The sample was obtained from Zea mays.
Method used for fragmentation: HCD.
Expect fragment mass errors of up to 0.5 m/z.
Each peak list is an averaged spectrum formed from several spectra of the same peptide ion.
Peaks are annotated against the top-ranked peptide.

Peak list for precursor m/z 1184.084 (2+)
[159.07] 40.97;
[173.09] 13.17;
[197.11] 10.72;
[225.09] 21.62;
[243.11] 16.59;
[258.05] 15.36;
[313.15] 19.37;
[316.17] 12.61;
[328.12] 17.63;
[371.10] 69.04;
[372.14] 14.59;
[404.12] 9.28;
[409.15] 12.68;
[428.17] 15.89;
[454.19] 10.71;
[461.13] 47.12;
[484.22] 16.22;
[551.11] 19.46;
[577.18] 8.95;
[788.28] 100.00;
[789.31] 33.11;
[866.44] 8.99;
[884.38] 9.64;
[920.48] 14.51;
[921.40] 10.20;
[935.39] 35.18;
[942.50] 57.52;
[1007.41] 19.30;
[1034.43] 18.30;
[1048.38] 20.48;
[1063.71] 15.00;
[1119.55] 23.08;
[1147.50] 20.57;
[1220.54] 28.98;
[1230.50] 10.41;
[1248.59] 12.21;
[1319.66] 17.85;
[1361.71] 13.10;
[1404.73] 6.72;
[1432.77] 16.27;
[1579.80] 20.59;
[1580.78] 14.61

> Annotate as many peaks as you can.
788.28  y7
371.10  b3
942.50  y17^2+
461.13  y4
159.07  imm W
935.39  y8
789.31  y7 isotope
1220.54  y11
1119.55  y10
225.09  b2-NH3
1579.80  b14
1147.50  b10
1034.43  b9
1432.77  b13
484.22  b4
1063.71  y19^2+
1580.78  b14 isotope
372.14  b3 isotope
920.48  b8
1361.71  b12
316.17  y2-NH3
1248.59  b11
1230.50  b11-H2O
921.40  b8 isotope
404.12  y3
1404.73  a13

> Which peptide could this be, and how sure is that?
- LQELPDSHNITIAFPDDGAWK (prob. 99%)

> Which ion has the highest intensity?
Peak m/z 788.28 -> y7: the last 7 residues (PDDGAWK), charge 1+.

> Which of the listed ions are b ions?
b3, b4, b8, b9, b10, b11, b12, b13 and b14.

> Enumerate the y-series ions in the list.
y3, y4, y7, y8, y10, y11, y17 and y19.